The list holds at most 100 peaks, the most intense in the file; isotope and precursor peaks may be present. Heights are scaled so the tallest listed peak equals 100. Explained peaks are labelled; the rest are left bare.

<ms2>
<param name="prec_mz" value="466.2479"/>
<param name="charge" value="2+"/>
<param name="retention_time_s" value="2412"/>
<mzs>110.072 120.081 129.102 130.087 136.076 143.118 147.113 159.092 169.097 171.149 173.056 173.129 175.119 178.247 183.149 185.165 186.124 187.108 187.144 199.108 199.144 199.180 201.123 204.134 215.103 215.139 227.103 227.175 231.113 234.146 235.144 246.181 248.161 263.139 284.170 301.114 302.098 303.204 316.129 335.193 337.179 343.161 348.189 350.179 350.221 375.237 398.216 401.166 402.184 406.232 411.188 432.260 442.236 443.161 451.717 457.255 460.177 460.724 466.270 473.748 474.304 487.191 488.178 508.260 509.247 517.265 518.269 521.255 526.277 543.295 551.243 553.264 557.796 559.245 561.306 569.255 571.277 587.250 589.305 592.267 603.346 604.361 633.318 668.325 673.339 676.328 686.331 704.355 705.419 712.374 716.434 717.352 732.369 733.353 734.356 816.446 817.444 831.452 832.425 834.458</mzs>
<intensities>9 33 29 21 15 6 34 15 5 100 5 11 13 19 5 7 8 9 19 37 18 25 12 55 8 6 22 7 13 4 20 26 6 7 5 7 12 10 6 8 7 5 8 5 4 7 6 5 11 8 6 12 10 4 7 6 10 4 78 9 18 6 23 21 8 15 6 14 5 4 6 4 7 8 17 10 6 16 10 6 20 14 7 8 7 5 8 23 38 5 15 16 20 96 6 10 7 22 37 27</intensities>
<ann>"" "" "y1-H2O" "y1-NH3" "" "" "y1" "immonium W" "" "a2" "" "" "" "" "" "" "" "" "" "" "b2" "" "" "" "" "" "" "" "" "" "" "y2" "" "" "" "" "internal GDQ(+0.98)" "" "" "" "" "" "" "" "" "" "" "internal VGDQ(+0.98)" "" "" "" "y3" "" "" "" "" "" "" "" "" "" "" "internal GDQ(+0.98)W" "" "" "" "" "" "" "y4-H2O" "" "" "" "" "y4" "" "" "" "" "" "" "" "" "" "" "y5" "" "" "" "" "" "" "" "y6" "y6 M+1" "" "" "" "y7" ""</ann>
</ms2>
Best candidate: VVGDQ(+0.98)WVK [very high]
Chemical formula: C43H66N10O13
Calculated mass: 930.4811 Da
Mass error: +0.2 ppm
Order not shown by the fragments: none

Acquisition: Sample species: Moorella thermoacetica ATCC 39073. Recorded for this sample: strain: ATCC 39073. The digest was prepared with trypsin. The peptide ions were fragmented by HCD; the mass spectrometer was Orbitrap Fusion Lumos.